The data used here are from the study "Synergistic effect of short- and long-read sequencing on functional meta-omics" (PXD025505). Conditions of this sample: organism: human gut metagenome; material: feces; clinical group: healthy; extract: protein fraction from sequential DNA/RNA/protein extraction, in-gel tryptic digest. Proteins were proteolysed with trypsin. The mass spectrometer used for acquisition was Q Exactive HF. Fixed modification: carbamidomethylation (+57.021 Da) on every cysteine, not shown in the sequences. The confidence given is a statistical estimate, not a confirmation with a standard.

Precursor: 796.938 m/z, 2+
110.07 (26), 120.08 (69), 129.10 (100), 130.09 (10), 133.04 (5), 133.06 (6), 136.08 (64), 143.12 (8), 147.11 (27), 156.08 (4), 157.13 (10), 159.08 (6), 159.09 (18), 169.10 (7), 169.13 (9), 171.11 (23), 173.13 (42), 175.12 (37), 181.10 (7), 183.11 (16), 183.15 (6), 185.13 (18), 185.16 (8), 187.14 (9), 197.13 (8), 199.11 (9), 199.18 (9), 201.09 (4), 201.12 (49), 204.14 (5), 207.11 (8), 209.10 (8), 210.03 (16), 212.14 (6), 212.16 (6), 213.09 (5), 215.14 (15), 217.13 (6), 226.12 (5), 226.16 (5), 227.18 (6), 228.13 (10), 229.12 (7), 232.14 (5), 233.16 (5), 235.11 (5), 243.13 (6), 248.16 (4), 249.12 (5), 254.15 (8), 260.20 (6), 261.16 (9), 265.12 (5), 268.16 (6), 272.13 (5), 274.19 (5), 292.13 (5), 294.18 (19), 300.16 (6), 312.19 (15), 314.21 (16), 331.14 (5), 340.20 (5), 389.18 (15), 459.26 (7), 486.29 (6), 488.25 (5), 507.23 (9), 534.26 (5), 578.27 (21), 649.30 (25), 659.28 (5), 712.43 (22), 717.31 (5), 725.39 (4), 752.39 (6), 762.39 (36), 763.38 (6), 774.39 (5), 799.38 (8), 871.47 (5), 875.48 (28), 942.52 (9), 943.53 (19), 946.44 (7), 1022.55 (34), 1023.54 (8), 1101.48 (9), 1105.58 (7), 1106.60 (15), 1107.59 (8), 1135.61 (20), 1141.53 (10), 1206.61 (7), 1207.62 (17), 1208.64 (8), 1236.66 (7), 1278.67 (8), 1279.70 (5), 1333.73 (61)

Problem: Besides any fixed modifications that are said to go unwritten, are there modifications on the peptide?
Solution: Nope.

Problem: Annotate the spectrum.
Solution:
m/z 120.08: Imm-F
m/z 175.12: y1
m/z 294.18: internal PTL-H2O
m/z 312.19: internal PTL
m/z 331.14: internal AAGM
m/z 459.26: internal PTLF
m/z 507.23: y5
m/z 578.27: y6
m/z 649.30: y7
m/z 762.39: y8
m/z 875.48: y9
m/z 1022.55: y10
m/z 1135.61: y11
m/z 1236.66: y12
m/z 1333.73: y13

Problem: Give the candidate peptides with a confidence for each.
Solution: {"MKPTLFLLAAGMGSR": "99%"}